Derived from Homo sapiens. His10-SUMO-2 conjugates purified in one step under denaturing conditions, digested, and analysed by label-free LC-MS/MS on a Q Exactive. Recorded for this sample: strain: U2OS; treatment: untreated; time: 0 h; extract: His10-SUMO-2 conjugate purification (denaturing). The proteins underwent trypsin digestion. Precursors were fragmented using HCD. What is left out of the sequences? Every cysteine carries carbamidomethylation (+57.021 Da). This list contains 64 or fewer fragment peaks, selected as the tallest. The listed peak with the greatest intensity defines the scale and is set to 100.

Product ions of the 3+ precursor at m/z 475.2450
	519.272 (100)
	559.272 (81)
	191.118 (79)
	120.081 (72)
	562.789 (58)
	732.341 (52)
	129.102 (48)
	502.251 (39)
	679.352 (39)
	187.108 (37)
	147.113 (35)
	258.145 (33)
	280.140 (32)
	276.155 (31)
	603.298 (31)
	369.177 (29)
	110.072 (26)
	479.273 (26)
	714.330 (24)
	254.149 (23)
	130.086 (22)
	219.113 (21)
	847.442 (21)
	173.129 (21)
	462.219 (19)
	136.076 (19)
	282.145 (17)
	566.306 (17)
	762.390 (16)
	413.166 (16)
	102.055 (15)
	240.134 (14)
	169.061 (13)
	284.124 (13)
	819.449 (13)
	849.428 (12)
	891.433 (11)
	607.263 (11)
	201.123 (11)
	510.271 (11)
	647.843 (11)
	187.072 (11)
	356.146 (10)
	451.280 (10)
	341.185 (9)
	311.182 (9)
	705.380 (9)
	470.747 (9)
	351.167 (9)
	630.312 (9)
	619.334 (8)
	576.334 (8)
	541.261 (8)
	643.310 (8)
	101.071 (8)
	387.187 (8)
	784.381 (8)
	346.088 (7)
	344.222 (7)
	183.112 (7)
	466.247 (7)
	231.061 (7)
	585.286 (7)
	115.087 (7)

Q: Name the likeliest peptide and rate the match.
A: EGLSPRGPAPGEEK (99%)

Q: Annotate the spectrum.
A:
| m/z | ion |
|---|---|
| 147.113 | y1 +K |
| 276.155 | y2 +E |
| 462.219 | y4 +GE |
| 559.272 | y5 +P |
| 280.140 | y5++ |
| 630.312 | y6 +A |
| 784.381 | y8 +GP |
| 470.747 | y9++ +R |
| 519.272 | y10++ +P |
| 562.789 | y11++ +S |
| 619.334 | y12++ +L |
| 647.843 | y13++ +G |
| 187.072 | b2 +EG |
| 387.187 | b4 +LS |
| 510.271 | b11++ |
| 129.102 | y1-H2O |
| 130.086 | y1-NH3 |
| 258.145 | y2-H2O |
| 541.261 | y5-H2O |
| 169.061 | b2-H2O |
| 282.145 | b3-H2O |
| 369.177 | b4-H2O |
| 679.352 | b7-H2O |
| 847.442 | b9-H2O |
| 102.055 | a1 |
| 173.129 | int LS-CO |
| 183.112 | int LS-H2O |
| 201.123 | int LS |
| 284.124 | int PGE |
| 311.182 | int PRG |
| 413.166 | int PGEE |
| 479.273 | int PRGPA |

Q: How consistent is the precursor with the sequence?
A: Error in ppm: +2.0 (calculated m/z 475.2440).

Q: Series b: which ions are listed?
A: b2, b4 and b11.

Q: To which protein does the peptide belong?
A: Zinc finger protein 263 (ZNF263, O14978), residues 286 to 299.